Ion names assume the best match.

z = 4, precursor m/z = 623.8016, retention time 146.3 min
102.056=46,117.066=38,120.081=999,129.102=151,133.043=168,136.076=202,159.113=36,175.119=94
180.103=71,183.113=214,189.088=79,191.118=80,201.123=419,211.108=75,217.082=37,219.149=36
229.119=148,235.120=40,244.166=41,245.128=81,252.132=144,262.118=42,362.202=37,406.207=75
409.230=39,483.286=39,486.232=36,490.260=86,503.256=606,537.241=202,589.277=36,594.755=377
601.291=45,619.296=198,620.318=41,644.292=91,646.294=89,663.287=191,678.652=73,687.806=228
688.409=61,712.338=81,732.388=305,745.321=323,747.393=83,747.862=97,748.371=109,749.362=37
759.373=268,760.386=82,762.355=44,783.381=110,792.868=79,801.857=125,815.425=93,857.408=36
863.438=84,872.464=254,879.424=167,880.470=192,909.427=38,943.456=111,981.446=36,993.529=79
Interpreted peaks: 175.119 is y1 +R, 406.207 is y4 +GSS, 503.256 is y5 +P, 252.132 is y5++, 663.287 is y6 +C(cam), 762.355 is y7 +V, 909.427 is y8 +F, 594.755 is y11++ +D(na)AA, 644.292 is y12++ +V, 687.806 is y13++ +S, 745.321 is y14++ +D, 801.857 is y15++ +L, 943.456 is y18++ +GII, 229.119 is b2 +EV, 486.232 is y5-NH3, 211.108 is b2-H2O, 589.277 is b6-H2O, 646.294 is b7-H2O, 759.373 is b8-H2O, 872.464 is b9-H2O, 712.338 is b14-H2O++, 747.862 is b15-H2O++, 783.381 is b16-H2O++, 102.056 is a1, 201.123 is a2, 619.296 is precursor-H2O++++, 235.120 is int(PH), 120.081 is imm(F), 133.043 is imm(C(cam))
Sequence: EVGSPHGIILDSVDAAFVC(cam)PGSSR with a sodium ion in place of a proton (+21.982 Da); the site is not settled
Certainty: 0.90

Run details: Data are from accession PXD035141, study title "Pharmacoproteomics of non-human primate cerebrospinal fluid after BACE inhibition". In terms of species, the sample is from Macaca mulatta. Experimental condition: material: cerebrospinal fluid. Enzyme used for proteolysis: trypsin. The peptide ions were fragmented by HCD; the mass spectrometer was Q Exactive.